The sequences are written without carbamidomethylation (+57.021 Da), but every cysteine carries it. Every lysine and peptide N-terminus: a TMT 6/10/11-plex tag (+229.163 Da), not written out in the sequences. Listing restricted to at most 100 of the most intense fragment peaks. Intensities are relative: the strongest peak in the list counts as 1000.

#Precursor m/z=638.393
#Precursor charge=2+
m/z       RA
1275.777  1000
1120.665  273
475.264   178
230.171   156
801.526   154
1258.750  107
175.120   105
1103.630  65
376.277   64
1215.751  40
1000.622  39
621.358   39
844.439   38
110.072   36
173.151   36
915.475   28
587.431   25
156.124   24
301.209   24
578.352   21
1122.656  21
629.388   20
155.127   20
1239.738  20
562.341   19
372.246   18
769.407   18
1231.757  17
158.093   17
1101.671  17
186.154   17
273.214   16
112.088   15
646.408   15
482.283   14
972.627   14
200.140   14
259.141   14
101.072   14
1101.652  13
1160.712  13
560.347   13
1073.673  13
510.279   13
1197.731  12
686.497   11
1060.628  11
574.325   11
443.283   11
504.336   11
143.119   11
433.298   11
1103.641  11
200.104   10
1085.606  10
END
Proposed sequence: KVDAQTR 0.95
PTMs: only the fixed ones
Molecular formula: C49[13C]8H100N14[15N]2O16
Share of listed intensity explained: 61%
Bond coverage: 5 of 6
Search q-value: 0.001
From protein: 2,3,4,5-tetrahydropyridine-2,6-dicarboxylate N-succinyltransferase (dapD, Q0KA05)
Fragment annotation:
m/z 175.120: y1
m/z 475.264: y4
m/z 587.431: b1
m/z 686.497: b2
m/z 801.526: b3
m/z 1000.622: b5
m/z 1101.671: b6
m/z 158.093: y1-NH3
m/z 259.141: y2-NH3
m/z 972.627: a5
m/z 1073.673: a6
m/z 629.388: prec-H2O^2
m/z 1275.777: prec
m/z 101.072: Q immonium
m/z 112.088: R-NH3 immonium
m/z 230.171: intact tag

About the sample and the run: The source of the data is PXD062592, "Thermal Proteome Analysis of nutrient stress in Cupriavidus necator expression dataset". The sample was prepared from Cupriavidus necator H16. Sample conditions: strain: H16; material: cells. The proteins were cleaved with trypsin. Instrument = Q Exactive. Note that fragments of known charge are reported as if singly charged.